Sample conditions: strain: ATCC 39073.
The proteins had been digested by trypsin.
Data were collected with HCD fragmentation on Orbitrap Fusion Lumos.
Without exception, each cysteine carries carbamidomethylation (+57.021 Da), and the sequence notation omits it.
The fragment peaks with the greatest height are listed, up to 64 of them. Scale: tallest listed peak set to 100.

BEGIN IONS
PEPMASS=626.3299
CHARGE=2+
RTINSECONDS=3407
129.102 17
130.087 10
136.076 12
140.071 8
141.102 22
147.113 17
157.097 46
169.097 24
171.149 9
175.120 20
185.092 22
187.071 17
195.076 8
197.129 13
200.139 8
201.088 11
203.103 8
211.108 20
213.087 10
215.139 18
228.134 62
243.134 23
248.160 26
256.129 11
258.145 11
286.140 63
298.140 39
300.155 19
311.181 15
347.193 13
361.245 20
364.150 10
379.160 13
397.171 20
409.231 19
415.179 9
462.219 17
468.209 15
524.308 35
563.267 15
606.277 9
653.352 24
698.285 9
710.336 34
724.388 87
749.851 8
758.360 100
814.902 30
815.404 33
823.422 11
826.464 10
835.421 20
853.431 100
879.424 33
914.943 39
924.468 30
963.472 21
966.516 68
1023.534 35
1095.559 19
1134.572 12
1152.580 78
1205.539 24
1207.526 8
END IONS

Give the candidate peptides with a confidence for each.
VGELQ[Deamidated]AEYLTK (prob. 99%)

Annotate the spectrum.
147.113	y1+ +K
248.160	y2+ +T
361.245	y3+ +L
524.308	y4+ +Y
653.352	y5+ +E
724.388	y6+ +A
853.431	y7+ +Q[Deamidated]
966.516	y8+ +L
1095.559	y9+ +E
1152.580	y10+ +G
157.097	b2+ +VG
286.140	b3+ +E
130.087	y1-NH3+
835.421	y7-H2O+
1134.572	y10-H2O+
710.336	b7-H2O+
129.102	a2+
258.145	a3+
187.071	int. GE
197.129	int. LT-H2O
201.088	int. Q[Deamidated]A
215.139	int. LT
243.134	int. EL
300.155	int. GEL
364.150	int. AEY
136.076	imm(Y)

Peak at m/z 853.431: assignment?
You are looking at y7+ at m/z 853.431, which corresponds to the last 7 residues (QAEYLTK), charge 1+.

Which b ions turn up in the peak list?
b2 and b3.

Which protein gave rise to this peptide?
D-xylose-binding periplasmic protein (Moth_2022, Q2RGX1), residues 155 to 165.